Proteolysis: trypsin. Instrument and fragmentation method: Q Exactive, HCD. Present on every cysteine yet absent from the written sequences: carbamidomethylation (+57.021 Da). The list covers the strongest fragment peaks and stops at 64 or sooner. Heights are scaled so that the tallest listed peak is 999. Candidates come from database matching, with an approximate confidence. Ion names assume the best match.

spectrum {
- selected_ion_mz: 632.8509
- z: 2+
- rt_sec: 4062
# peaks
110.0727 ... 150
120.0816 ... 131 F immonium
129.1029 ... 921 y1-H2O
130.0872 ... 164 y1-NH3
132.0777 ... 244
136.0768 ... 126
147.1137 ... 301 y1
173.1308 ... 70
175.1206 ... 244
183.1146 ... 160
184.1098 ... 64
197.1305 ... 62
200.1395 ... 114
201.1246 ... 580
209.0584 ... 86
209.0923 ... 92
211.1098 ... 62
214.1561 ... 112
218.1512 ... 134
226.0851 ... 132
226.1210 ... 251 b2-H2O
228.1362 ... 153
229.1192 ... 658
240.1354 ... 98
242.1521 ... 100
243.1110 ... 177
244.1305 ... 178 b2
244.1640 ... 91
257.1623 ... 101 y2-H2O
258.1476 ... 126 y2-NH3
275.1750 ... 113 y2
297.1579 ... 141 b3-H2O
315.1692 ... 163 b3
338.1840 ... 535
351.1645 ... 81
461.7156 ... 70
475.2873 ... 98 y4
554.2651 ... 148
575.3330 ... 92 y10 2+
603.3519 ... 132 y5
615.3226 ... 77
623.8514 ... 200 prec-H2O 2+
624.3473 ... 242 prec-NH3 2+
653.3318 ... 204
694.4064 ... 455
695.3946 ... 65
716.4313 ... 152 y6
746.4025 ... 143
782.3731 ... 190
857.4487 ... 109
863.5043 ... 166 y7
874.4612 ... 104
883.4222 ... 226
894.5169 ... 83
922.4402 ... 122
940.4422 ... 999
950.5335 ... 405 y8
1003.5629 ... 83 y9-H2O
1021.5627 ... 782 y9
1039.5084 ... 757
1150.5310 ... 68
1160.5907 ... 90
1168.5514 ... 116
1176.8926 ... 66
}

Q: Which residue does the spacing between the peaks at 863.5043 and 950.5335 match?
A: A residue mass of 87.0320, that of serine (S), matches the observed gap of 87.0292.

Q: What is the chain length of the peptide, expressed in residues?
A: 11 residues in total.

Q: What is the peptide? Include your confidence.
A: DKASFLQTVQK (high)